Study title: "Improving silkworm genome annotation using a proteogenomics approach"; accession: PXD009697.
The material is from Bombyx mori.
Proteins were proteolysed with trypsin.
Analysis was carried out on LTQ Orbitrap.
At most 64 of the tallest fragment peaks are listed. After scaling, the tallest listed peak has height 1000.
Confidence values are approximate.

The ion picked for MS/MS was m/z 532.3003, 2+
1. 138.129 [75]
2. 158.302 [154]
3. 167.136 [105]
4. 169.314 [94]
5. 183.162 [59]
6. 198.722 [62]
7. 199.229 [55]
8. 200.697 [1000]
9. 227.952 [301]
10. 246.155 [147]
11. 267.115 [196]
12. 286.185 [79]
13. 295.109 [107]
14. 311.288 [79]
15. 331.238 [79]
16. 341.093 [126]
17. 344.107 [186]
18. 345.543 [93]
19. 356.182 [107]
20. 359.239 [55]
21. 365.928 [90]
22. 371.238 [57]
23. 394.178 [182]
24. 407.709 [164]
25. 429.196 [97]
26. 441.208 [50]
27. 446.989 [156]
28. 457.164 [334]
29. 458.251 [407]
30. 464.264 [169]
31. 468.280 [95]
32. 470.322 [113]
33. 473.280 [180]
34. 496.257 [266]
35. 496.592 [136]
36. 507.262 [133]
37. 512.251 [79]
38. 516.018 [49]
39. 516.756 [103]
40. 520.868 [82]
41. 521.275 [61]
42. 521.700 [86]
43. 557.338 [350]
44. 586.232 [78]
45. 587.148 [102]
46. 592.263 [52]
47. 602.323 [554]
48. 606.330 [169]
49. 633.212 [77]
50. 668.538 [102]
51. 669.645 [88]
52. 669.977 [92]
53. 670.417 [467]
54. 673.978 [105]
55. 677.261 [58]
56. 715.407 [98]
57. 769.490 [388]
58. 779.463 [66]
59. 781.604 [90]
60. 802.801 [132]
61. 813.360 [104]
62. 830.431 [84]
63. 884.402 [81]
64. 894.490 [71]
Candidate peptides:
#1 MYVIVSPVR	98%
Modifications: none; Formula: C49H82N12O12S; Theoretical neutral mass: 1062.5896 Da; Precursor error: -3.3 ppm; Explained intensity: 21%; Cleavages seen: 5 of 8; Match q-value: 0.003; Residues whose order the peaks leave open: M1-Y2, P7-R9
Ions assigned: 371.238 -> y3, 557.338 -> y5, 670.417 -> y6, 769.490 -> y7, 295.109 -> b2, 394.178 -> b3, 507.262 -> b4, 606.330 -> b5, 267.115 -> a2